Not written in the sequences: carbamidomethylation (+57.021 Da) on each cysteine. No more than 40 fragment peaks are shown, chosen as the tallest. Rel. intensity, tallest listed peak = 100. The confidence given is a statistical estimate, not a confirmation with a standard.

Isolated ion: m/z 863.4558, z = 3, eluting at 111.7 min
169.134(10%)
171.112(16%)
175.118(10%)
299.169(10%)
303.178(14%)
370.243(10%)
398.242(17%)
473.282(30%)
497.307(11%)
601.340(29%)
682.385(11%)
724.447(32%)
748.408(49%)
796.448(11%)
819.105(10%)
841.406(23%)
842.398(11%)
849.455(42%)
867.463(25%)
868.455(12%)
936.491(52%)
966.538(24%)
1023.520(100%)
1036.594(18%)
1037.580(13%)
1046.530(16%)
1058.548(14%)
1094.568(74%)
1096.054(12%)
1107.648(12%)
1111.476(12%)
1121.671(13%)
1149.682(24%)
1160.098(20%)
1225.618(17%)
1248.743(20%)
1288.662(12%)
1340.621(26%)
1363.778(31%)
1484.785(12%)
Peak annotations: y1 at 175.118 | y2 at 303.178 | y4 at 473.282 | y5 at 601.340 | y6 at 748.408 | y7 at 849.455 | y8 at 936.491 | y9 at 1023.520 | y10 at 1094.568 | y11 at 1225.618 | y12 at 1340.621 | y20²⁺ at 1046.530 | y21²⁺ at 1096.054 | y23²⁺ at 1160.098 | b2 at 171.112 | b5 at 398.242 | b6 at 497.307 | b8 at 724.447 | b12 at 1036.594 | b13 at 1149.682 | b14 at 1248.743 | b15 at 1363.778 | b15²⁺ at 682.385 | b22²⁺ at 1058.548 | a5 at 370.243 | a13 at 1121.671 | internal QGI at 299.169
Peptide: GLVGAVARPTGGIVDMASSTFQGIQR
Match confidence: firm, 99%
Modifications: none
Chemical formula: C111H186N34O35S
Precursor error: -3.3 ppm
Matched intensity: 79%
Backbone bonds with an ion: 18 of 25
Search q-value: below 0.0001
From protein: Intermembrane lipid transfer protein VPS13C (VPS13C, Q709C8)
Protein positions: 3558-3583
Neutral mass: 2587.346 Da

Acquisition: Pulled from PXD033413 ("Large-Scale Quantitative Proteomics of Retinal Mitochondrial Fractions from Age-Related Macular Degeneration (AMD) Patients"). Taxonomy: Homo sapiens. The sample: material: retinal pigment epithelium, organelle-enriched fraction; clinical group: no AMD (Minnesota Grading System stage 1). Proteins were subjected to digestion with trypsin. What were the spectra measured on? Orbitrap Fusion Lumos.